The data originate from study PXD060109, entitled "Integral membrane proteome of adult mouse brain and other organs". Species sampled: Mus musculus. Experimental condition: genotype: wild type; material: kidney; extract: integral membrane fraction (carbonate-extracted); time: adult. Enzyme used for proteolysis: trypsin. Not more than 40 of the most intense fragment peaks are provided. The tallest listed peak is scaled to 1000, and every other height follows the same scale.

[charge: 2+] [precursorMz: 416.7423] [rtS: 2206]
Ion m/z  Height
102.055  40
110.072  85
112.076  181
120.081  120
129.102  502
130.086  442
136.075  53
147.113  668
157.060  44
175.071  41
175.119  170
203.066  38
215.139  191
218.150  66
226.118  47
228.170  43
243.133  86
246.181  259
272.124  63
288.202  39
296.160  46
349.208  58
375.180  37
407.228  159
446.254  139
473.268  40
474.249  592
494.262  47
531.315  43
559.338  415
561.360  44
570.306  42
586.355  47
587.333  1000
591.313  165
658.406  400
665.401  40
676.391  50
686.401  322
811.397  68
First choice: K[Formyl]DLVTTK
Certainty: tentative, 45%
Competing matches: [Formyl]-KDLVTTK (tentative, 45%)
Localization is not certain.
From protein: Low-density lipoprotein receptor-related protein 2 (Lrp2, A2ARV4); Species: Mus musculus
Fragment ions (first sequence):
129.102  a1+
130.086  y1-NH3+
147.113  y1+
272.124  b2+
349.208  y3+
561.360  y5+
676.391  y6+